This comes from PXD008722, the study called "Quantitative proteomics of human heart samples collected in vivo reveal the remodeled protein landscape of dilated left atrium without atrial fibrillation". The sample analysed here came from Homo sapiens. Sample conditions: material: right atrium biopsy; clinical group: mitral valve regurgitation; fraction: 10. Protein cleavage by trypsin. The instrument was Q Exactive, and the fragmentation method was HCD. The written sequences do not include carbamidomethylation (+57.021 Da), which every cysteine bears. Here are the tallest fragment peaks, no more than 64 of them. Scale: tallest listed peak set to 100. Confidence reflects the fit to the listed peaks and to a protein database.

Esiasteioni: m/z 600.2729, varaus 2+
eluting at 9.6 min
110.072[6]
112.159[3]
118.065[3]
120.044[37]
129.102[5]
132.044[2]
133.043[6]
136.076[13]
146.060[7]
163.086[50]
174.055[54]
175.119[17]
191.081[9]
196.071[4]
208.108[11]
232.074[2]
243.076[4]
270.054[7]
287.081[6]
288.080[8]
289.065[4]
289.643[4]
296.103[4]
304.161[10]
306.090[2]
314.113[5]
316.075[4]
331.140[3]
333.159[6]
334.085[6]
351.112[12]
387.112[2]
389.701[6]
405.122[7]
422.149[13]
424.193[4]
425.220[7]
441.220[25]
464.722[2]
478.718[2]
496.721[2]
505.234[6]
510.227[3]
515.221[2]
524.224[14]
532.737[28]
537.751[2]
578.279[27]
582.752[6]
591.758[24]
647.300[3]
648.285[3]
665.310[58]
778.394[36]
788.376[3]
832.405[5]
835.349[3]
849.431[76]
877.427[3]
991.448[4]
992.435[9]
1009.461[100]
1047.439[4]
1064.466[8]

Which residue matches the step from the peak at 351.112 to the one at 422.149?
The spacing of 71.037 matches alanine (A), whose residue mass is 71.037.

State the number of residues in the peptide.
A total of 9 residues.

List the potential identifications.
W(+3.99)CALSHHER
Chance of being right: 0.90
Alternatives: none

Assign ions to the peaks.
y1+: 175.119
y2+: 304.161
y3+: 441.220
y4+: 578.279
y4++: 289.643
y5+: 665.310
y5++: 333.159
y6+: 778.394
y6++: 389.701
y7+: 849.431
y7++: 425.220
y8+: 1009.461
y8++: 505.234
b2+: 351.112
b3+: 422.149
y3-NH3+: 424.193
y5-H2O+: 647.300
y5-NH3+: 648.285
y7-NH3+: 832.405
y8-H2O+: 991.448
y8-NH3+: 992.435
y8-NH3++: 496.721
a1+: 163.086
precursor-NH3++: 591.758
int. CA: 232.074
imm(H): 110.072
imm(C(cam)): 133.043

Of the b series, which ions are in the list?
b2 and b3.

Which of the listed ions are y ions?
y1, y2, y3, y4, y5, y6, y7 and y8.

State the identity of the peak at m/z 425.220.
That's y7++ at m/z 425.220, in other words the last 7 residues (ALSHHER), charge 2+.